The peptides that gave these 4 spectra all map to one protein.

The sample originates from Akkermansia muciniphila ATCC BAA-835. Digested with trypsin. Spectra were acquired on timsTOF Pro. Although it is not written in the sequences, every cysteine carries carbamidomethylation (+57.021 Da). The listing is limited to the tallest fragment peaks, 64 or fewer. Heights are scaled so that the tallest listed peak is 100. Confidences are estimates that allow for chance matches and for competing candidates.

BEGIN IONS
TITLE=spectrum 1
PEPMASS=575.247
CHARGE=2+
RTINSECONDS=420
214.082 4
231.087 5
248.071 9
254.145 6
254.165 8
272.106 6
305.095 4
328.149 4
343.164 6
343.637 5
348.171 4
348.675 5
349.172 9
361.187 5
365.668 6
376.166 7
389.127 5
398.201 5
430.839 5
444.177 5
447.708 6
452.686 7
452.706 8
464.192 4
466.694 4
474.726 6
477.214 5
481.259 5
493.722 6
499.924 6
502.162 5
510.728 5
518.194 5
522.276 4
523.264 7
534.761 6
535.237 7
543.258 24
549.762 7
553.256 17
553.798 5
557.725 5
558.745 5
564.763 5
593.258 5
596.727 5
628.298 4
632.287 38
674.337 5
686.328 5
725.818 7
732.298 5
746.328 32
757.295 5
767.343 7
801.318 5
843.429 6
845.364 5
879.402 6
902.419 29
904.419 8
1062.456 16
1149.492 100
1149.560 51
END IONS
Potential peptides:
- SCGVNPADSDK: 99%
Fragment annotation: 248.071 [b2]; 305.095 [b3]; 349.172 [y3]; 389.127 [ADSD internal]; 464.192 [y4]; 518.194 [b5]; 535.237 [y5]; 632.287 [y6]; 746.328 [y7]; 801.318 [b8]; 902.419 [y9]; 1062.456 [y10]

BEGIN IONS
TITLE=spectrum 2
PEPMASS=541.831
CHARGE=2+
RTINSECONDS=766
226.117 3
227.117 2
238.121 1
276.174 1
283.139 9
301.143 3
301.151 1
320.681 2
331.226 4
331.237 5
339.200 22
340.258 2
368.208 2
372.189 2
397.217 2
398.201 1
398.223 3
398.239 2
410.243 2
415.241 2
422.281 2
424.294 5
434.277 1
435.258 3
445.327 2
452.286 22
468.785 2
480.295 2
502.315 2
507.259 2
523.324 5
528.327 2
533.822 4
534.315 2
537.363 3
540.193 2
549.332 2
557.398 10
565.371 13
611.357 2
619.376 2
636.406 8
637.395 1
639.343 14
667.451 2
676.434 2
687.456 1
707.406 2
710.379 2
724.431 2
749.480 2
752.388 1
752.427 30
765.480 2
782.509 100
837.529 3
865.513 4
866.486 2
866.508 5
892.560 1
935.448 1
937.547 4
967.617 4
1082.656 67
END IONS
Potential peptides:
- N[+0.9840]GKPQLIIAK: 99%
Fragment annotation: 226.117 [PQ internal]; 283.139 [b3-H2O]; 301.151 [b3]; 331.237 [y3]; 339.200 [PQL internal]; 340.258 [LII internal]; 368.208 [b7-NH3^2]; 398.201 [b4]; 452.286 [PQLI internal]; 468.785 [b9^2]; 557.398 [y5]; 565.371 [PQLII internal]; 636.406 [PQLIIA internal]; 639.343 [b6]; 724.431 [a7]; 752.427 [b7]; 765.480 [y7-NH3]; 782.509 [y7]; 865.513 [b8]; 967.617 [y9]; 1082.656 [p]

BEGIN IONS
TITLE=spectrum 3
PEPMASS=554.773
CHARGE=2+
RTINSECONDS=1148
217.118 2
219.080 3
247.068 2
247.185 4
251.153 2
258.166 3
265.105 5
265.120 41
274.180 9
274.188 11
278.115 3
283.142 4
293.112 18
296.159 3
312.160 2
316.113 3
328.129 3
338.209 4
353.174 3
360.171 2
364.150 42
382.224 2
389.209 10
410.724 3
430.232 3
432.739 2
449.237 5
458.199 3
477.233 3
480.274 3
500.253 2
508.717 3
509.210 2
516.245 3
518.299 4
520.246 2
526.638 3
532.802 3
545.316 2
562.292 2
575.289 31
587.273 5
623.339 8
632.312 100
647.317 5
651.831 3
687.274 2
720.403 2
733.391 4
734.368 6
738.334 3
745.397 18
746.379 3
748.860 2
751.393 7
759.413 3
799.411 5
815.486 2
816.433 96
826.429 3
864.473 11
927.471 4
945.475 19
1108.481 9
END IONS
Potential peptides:
- YEALGWDVR: 99%
Fragment annotation: 265.120 [a2]; 274.188 [y2]; 293.112 [b2]; 364.150 [b3]; 389.209 [y3]; 449.237 [a4]; 458.199 [GWDV internal]; 477.233 [b4]; 516.245 [b5-H2O]; 575.289 [y4]; 632.312 [y5]; 745.397 [y6]; 799.411 [y7-NH3]; 816.433 [y7]; 927.471 [y8-H2O]; 945.475 [y8]

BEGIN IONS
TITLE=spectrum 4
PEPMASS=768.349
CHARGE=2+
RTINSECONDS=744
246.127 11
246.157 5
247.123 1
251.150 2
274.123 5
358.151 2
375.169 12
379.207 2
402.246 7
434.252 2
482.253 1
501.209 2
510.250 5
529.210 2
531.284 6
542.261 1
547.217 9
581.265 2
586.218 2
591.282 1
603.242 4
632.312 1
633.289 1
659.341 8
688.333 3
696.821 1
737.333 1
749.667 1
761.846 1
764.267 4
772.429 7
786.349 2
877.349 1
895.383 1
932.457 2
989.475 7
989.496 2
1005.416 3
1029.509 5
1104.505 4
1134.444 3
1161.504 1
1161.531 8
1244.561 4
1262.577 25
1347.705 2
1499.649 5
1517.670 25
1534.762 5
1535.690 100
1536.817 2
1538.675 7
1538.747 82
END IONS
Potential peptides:
- CLTGDGCLQEGVAR: 99%
Fragment annotation: 246.127 [a2]; 246.157 [y2]; 274.123 [b2]; 375.169 [b3]; 402.246 [y4]; 529.210 [b5-H2O]; 531.284 [y5]; 547.217 [b5]; 581.265 [y11^2]; 586.218 [b6-H2O]; 659.341 [y6]; 688.333 [y13^2]; 764.267 [b7]; 772.429 [y7]; 877.349 [b8]; 932.457 [y8]; 989.475 [y9]; 1005.416 [b9]; 1104.505 [y10]; 1134.444 [b10]; 1161.531 [y11]; 1244.561 [y12-H2O]; 1262.577 [y12]; 1535.690 [p]

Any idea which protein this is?
Transketolase (Amuc_0530, B2UNZ8).

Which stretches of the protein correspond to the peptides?
CLTGDGCLQEGVAR (163-176), YEALGWDVR (217-225), NGKPQLIIAK (247-256), SCGVNPADSDK (346-356).

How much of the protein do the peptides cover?
A total of 44 of 677 residues (6%).